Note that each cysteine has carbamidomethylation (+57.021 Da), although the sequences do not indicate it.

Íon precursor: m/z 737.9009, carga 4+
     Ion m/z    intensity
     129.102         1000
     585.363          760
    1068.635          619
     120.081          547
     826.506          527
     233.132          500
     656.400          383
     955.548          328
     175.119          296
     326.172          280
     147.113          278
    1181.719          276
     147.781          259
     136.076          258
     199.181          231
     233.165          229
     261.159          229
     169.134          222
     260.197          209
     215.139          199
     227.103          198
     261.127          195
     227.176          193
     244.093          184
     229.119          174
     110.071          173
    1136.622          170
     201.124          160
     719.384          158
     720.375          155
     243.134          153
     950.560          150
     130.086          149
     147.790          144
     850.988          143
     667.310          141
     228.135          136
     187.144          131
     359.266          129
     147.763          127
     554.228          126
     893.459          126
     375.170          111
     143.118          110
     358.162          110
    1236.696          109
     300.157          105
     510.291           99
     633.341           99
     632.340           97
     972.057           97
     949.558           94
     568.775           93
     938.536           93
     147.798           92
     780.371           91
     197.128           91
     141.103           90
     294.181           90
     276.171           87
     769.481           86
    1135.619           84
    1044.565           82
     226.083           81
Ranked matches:
1. M[Oxidation]LNYKNLNELENFKILEGIAPEVLK: 0.99
Modified residues: oxidation on M1; Chemical formula: C134H218N32O40S; Calculated monoisotopic mass: 2947.5729 Da; Error: +0.5 ppm; Intensity explained: 68%; Stretches of unproven order: M1-L2, Y4-N6, N8-E9, L10-K14, P21-E22
Peak identities: F immonium (120.08); y1-H2O+ (129.10); y1-NH3+ (130.09); Y immonium (136.08); y1+ (147.11); b2-CH4SO+ (197.13); internal-IL-CO (199.18); internal-EV-CO (201.12); internal-EL-CO (215.14); internal-NE-H2O (226.08); internal-PE (227.10); internal-IL (227.18); internal-LN (228.14); internal-EV (229.12); a2+ (233.13); internal-EL (243.13); internal-NE (244.09); y2+ (260.20); b2+ (261.13); internal-FK (276.17); internal-LEG (300.16); internal-PEV (326.17); y3+ (359.27); b3+ (375.17); b9++ (568.78); y5+ (585.36); y6+ (656.40); y7+ (769.48); b6+ (780.37); y8+ (826.51); b7+ (893.46); y9+ (955.55); y10+ (1068.64); y11+ (1181.72)

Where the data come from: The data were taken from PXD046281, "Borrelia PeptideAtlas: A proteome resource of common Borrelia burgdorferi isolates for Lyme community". The sample originates from Borreliella burgdorferi. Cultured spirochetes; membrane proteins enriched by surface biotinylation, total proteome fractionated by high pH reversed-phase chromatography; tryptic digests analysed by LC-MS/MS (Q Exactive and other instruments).